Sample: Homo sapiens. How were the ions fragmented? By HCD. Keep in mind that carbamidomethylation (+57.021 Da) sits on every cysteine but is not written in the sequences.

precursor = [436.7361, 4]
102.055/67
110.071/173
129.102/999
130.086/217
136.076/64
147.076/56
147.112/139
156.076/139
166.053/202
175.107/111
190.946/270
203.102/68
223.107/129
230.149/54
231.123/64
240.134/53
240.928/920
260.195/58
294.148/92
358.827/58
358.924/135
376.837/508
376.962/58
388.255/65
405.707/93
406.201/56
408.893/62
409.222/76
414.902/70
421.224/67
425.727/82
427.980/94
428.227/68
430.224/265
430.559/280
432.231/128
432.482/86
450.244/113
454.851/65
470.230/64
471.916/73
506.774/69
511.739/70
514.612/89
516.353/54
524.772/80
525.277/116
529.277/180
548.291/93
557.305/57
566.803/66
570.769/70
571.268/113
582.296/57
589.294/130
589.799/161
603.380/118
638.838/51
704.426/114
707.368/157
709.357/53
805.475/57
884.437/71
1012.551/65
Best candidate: TTKHLNDETTSKQIK, 99%
Modified residues: none | Molecular formula: C73H126N22O27 | Calculated mass: 1742.9163 Da | Error: -0.6 ppm | Share of listed intensity explained: 39% | Taxon: Homo sapiens | Stretches of unproven order: none
Peak annotations:
102.055 E immonium
110.071 H immonium
129.102 y1-H2O
130.086 y1-NH3
147.112 y1
175.107 a2
203.102 b2
260.195 y2
388.255 y3
405.707 b7^2
432.231 precursor-H2O^4
432.482 precursor-NH3^4
450.244 b4-H2O
470.230 b8^2
471.916 y12^3
514.612 y13^3
516.353 y4
525.277 y9^2
548.291 y14^3
582.296 y10^2
603.380 y5
638.838 y11^2
704.426 y6
707.368 y12^2
805.475 y7